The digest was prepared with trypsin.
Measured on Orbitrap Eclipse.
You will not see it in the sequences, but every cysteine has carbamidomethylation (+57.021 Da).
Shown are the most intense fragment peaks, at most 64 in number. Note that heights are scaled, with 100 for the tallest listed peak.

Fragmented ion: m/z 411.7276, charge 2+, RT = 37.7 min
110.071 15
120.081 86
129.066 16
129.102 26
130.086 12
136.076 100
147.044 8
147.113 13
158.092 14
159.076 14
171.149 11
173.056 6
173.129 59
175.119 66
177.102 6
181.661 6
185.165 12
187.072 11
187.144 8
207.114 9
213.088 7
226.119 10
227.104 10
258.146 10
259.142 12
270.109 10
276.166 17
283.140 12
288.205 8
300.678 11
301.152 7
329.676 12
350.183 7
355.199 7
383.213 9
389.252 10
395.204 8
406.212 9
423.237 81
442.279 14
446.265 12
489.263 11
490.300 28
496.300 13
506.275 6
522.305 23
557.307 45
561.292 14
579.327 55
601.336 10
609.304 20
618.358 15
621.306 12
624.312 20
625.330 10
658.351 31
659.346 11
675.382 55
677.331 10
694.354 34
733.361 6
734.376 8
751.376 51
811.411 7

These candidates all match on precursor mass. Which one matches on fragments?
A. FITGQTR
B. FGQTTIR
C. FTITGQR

Select B (FGQTTIR).

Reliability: 99%
Annotation: imm. F at 120.081, y1-NH3 at 158.092, y1 at 175.119, a2 at 177.102, y2 at 288.205, y5-H2O^2 at 300.678, y6-NH3^2 at 329.676, y3 at 389.252, y4 at 490.300, y5-NH3 at 601.336, y5 at 618.358, y6-NH3 at 658.351, y6 at 675.382